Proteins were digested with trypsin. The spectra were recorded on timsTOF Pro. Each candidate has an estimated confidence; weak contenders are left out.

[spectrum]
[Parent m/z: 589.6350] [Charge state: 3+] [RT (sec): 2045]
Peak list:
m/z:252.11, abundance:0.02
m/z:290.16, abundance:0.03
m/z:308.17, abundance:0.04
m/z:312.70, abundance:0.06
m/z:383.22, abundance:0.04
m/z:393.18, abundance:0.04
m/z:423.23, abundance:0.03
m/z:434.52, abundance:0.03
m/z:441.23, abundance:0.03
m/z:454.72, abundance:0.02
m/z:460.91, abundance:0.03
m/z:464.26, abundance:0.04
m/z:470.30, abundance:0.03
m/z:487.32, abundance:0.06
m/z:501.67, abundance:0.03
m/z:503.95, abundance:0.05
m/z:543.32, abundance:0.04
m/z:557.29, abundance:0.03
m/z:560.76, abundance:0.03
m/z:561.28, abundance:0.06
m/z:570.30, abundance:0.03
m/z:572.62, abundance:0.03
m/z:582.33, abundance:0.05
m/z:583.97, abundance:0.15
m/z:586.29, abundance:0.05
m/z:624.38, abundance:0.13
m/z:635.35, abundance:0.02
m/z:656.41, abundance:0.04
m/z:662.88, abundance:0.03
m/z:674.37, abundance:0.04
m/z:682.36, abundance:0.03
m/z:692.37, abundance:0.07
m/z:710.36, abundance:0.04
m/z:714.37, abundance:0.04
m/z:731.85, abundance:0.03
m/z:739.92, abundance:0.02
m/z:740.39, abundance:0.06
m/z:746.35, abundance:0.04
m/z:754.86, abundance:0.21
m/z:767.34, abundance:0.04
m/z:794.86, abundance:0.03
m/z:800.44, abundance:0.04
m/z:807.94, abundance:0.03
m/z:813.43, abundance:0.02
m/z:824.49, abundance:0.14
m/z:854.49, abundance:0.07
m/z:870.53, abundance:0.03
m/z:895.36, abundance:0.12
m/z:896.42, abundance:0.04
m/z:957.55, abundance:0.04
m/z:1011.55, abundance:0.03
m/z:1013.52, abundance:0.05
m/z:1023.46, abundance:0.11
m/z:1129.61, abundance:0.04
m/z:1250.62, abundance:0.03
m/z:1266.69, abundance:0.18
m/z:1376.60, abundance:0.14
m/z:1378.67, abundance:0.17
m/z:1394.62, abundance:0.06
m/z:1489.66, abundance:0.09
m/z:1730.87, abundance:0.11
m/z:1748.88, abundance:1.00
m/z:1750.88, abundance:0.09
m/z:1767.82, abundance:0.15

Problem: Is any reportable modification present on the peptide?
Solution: No reportable modification.

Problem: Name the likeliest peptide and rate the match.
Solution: EELEHFQMVHNIIK
Confidence in the match: 0.99

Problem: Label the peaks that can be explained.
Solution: 1266.69: y10, 1378.67: y11-NH3, 583.97: precursor-NH3(3+), 1376.60: b11-H2O, 624.38: y5, 854.49: y7, 1394.62: b11, 487.32: y4, 312.70: y5(2+), 767.34: b6-H2O, 1129.61: y9, 464.26: internal VHNI, 393.18: b6(2+), 470.30: y4-NH3

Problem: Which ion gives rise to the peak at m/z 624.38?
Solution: The peak at m/z 624.38 belongs to y5, i.e. the last 5 residues (HNIIK), charge 1+.

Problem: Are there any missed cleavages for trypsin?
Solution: No, none.